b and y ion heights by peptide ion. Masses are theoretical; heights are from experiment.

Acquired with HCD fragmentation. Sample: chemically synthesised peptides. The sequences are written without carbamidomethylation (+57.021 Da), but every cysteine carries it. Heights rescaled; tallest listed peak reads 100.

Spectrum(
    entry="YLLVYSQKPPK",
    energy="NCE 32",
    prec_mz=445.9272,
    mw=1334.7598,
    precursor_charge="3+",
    peak_list=[
    (147.113, 8.8, "y1"),
    (244.166, 17.3, "y2"),
    (277.155, 24.9, "b2"),
    (341.218, 100.0, "y3"),
    (342.706, 3.7, "y6(2+)"),
    (390.239, 4.4, "b3"),
    (424.237, 26.7, "y7(2+)"),
    (469.313, 11.9, "y4"),
    (473.771, 12.9, "y8(2+)"),
    (489.307, 1.1, "b4"),
    (530.313, 9.5, "y9(2+)"),
    (586.856, 3.4, "y10(2+)"),
    (597.372, 7.3, "y5"),
    (684.404, 40.4, "y6"),
    (847.467, 56.5, "y7"),
    (946.536, 13.2, "y8"),
    (1059.620, 0.9, "y9")
]
)

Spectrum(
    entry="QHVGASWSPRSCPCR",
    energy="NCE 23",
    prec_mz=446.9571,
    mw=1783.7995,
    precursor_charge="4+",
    peak_list=[
    (175.119, 2.4, "y1"),
    (266.125, 4.6, "b2"),
    (311.478, 2.4, "y7(3+)"),
    (340.488, 2.4, "y8(3+)"),
    (365.193, 1.9, "b3"),
    (383.685, 1.6, "b7(2+)"),
    (422.215, 5.2, "b4"),
    (431.526, 1.3, "y10(3+)"),
    (432.202, 7.8, "y3"),
    (466.713, 76.2, "y7(2+)"),
    (493.252, 11.1, "b5"),
    (510.229, 100.0, "y8(2+)"),
    (580.284, 12.2, "b6"),
    (603.269, 30.9, "y9(2+)"),
    (646.785, 8.9, "y10(2+)"),
    (766.363, 2.1, "b7")
]
)

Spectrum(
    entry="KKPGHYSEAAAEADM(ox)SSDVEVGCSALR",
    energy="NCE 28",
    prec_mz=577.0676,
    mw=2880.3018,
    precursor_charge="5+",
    peak_list=[
    (129.102, 8.8, "b2(2+)"),
    (175.119, 11.9, "y1"),
    (257.197, 2.7, "b2"),
    (288.203, 9.3, "y2"),
    (303.655, 9.5, "y5(2+)"),
    (332.166, 9.2, "y6(2+)"),
    (359.240, 13.3, "y3"),
    (381.700, 12.2, "y7(2+)"),
    (423.879, 4.5, "b12(3+)"),
    (446.221, 2.2, "y8(2+)"),
    (446.272, 46.0, "y4"),
    (464.238, 5.5, "b8(2+)"),
    (485.900, 2.7, "b14(3+)"),
    (499.756, 9.9, "b9(2+)"),
    (534.912, 8.1, "b15(3+)"),
    (535.275, 21.4, "b10(2+)"),
    (563.923, 3.5, "b16(3+)"),
    (570.793, 26.3, "b11(2+)"),
    (606.303, 39.9, "y5"),
    (631.276, 15.4, "b18(3+)"),
    (635.315, 36.0, "b12(2+)"),
    (640.301, 2.3, "y12(2+)"),
    (663.324, 100.0, "y6"),
    (670.833, 14.0, "b13(2+)"),
    (707.313, 5.5, "b20(3+)"),
    (728.347, 28.7, "b14(2+)"),
    (762.393, 28.0, "y7"),
    (801.865, 11.8, "b15(2+)"),
    (845.380, 5.0, "b16(2+)"),
    (891.435, 11.9, "y8"),
    (946.410, 40.4, "b18(2+)"),
    (995.944, 13.1, "b19(2+)"),
    (1060.465, 9.2, "b20(2+)")
]
)

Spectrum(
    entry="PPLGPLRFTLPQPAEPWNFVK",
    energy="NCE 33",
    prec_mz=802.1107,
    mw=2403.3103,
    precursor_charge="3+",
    peak_list=[
    (147.113, 35.0, "y1"),
    (195.113, 6.7, "b2"),
    (197.128, 1.6, "y3(2+)"),
    (246.181, 29.6, "y2"),
    (308.197, 10.3, "b3"),
    (365.218, 10.2, "b4"),
    (366.232, 3.3, "b7(2+)"),
    (393.250, 18.7, "y3"),
    (395.716, 3.2, "y6(2+)"),
    (490.290, 12.2, "b9(2+)"),
    (507.293, 15.3, "y4"),
    (544.282, 22.4, "y9(2+)"),
    (546.832, 34.1, "b10(2+)"),
    (595.358, 11.1, "b11(2+)"),
    (656.838, 8.4, "y11(2+)"),
    (659.388, 91.6, "b12(2+)"),
    (693.372, 3.0, "y5"),
    (707.914, 7.0, "b13(2+)"),
    (743.432, 21.6, "b14(2+)"),
    (790.425, 65.2, "y6"),
    (807.954, 100.0, "b15(2+)"),
    (856.480, 11.3, "b16(2+)"),
    (919.467, 13.3, "y7"),
    (949.520, 15.5, "b17(2+)"),
    (979.572, 6.2, "b9"),
    (1006.541, 40.2, "b18(2+)"),
    (1020.557, 7.8, "y17(2+)"),
    (1049.068, 16.1, "y18(2+)"),
    (1080.075, 8.9, "b19(2+)"),
    (1087.557, 83.4, "y9"),
    (1092.656, 38.8, "b10"),
    (1105.610, 12.9, "y19(2+)"),
    (1129.610, 5.5, "b20(2+)"),
    (1154.136, 13.1, "y20(2+)"),
    (1312.668, 9.4, "y11"),
    (1317.768, 20.3, "b12"),
    (1614.900, 7.5, "b15")
]
)

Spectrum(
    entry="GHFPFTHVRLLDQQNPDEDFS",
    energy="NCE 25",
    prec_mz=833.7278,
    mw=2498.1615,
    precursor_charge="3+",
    peak_list=[
    (195.088, 23.4, "b2"),
    (253.118, 19.8, "y2"),
    (342.156, 23.5, "b3"),
    (344.166, 5.5, "b6(2+)"),
    (368.145, 5.2, "y3"),
    (653.364, 5.6, "b11(2+)"),
    (709.268, 30.4, "y6"),
    (824.384, 46.5, "b7"),
    (838.936, 19.8, "b14(2+)"),
    (895.958, 80.7, "b15(2+)"),
    (1001.998, 17.6, "b17(2+)"),
    (1066.519, 25.1, "b18(2+)"),
    (1079.514, 14.7, "y18(2+)"),
    (1124.032, 100.0, "b19(2+)"),
    (1153.048, 6.8, "y19(2+)")
]
)

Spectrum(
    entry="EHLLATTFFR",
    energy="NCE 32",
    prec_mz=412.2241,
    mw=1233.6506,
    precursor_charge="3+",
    peak_list=[
    (175.119, 42.6, "y1"),
    (235.132, 3.2, "y3(2+)"),
    (267.109, 55.4, "b2"),
    (285.655, 2.4, "y4(2+)"),
    (322.187, 85.7, "y2"),
    (380.193, 67.5, "b3"),
    (469.256, 100.0, "y3"),
    (493.277, 24.1, "b4"),
    (564.314, 17.2, "b5"),
    (570.303, 56.6, "y4"),
    (665.362, 3.4, "b6"),
    (671.351, 13.2, "y5")
]
)

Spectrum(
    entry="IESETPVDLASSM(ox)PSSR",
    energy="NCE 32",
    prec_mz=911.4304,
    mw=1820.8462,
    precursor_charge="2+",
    peak_list=[
    (175.119, 7.7, "y1"),
    (243.134, 59.8, "b2"),
    (262.151, 5.0, "y2"),
    (330.166, 23.4, "b3"),
    (349.183, 3.3, "y3"),
    (446.236, 59.2, "y4"),
    (459.209, 10.2, "b4"),
    (560.256, 12.6, "b5"),
    (593.271, 11.7, "y5"),
    (631.806, 23.9, "y12(2+)"),
    (657.309, 2.9, "b6"),
    (680.303, 16.2, "y6"),
    (682.330, 10.4, "y13(2+)"),
    (756.377, 3.9, "b7"),
    (767.335, 44.3, "y7"),
    (838.372, 48.8, "y8"),
    (871.404, 4.1, "b8"),
    (951.456, 25.8, "y9"),
    (984.488, 2.5, "b9"),
    (1055.526, 1.4, "b10"),
    (1066.483, 37.4, "y10"),
    (1142.558, 3.1, "b11"),
    (1165.552, 10.0, "y11"),
    (1262.604, 100.0, "y12"),
    (1363.652, 13.0, "y13"),
    (1492.695, 1.9, "y14"),
    (1579.727, 5.8, "y15")
]
)